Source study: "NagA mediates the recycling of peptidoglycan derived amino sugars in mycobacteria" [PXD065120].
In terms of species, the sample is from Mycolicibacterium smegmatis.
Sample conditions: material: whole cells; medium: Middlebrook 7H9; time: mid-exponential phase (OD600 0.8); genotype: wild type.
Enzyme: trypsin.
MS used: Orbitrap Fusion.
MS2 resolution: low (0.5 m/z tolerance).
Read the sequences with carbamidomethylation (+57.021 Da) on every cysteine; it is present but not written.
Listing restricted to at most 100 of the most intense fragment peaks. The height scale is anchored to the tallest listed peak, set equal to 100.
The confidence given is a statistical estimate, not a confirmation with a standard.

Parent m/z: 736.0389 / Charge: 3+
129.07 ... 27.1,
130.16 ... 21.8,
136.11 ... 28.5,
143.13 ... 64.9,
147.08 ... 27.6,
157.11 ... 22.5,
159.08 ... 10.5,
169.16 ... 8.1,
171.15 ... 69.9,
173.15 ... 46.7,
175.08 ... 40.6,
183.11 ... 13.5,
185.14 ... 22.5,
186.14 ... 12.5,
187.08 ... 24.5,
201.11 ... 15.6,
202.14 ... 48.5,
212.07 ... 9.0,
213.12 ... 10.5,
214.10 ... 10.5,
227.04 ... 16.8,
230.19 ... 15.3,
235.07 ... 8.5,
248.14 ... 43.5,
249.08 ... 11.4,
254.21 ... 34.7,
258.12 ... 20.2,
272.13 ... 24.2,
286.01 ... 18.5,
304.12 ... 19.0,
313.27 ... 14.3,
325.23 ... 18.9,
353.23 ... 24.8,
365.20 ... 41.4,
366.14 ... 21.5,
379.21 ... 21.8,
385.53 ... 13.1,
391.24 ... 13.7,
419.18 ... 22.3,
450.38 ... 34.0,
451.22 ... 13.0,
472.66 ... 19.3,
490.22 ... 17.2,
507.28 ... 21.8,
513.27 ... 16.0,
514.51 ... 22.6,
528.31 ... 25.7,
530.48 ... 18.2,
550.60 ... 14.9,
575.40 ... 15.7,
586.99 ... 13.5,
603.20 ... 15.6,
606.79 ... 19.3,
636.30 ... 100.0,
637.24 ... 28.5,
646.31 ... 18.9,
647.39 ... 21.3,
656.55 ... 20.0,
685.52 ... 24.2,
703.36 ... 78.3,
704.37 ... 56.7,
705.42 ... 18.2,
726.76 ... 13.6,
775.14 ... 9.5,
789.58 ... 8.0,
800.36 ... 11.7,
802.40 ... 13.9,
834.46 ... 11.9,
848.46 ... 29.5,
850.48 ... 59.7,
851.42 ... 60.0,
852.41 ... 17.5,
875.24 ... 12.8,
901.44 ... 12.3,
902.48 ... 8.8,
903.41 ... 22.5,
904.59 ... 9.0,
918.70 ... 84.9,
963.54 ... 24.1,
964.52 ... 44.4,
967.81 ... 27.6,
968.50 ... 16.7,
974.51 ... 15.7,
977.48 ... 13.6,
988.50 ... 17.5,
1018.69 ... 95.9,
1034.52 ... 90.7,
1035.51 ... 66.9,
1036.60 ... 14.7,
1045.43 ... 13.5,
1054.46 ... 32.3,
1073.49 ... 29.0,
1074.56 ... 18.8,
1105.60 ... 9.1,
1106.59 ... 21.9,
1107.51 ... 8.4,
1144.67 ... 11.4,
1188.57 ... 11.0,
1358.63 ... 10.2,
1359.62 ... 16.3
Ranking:
#1 VATVSSRDEQVGELVGEAMTK 0.99
Precursor mass error: +0.1 ppm; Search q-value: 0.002; Protein: Chaperonin GroEL 1 (groEL1, A0QSS4); Position in protein: 146-166; Taxon: Mycolicibacterium smegmatis; Observed mass: 2205.095 Da; Peptide ends: one end was not made by the enzyme
Explained peaks:
| m/z | ion |
|---|---|
| 129.07 | y1-H2O |
| 143.13 | a2 |
| 147.08 | y1 |
| 171.15 | b2 |
| 230.19 | y2-H2O |
| 248.14 | y2 |
| 254.21 | b3-H2O |
| 272.13 | b3 |
| 353.23 | b4-H2O |
| 379.21 | y3 |
| 450.38 | y4 |
| 451.22 | y4 13C |
| 586.99 | b11++ |
| 636.30 | y6 |
| 637.24 | y6 13C |
| 703.36 | y20+++ |
| 848.46 | y8 |
| 875.24 | y16++ |
| 918.70 | y17++ |
| 977.48 | y9 |
| 1018.69 | y19++ |
| 1034.52 | y10 |
| 1035.51 | y10 13C |
| 1054.46 | y20++ |
| 1073.49 | b10 |
| 1074.56 | b10 13C |
| 1358.63 | b13 |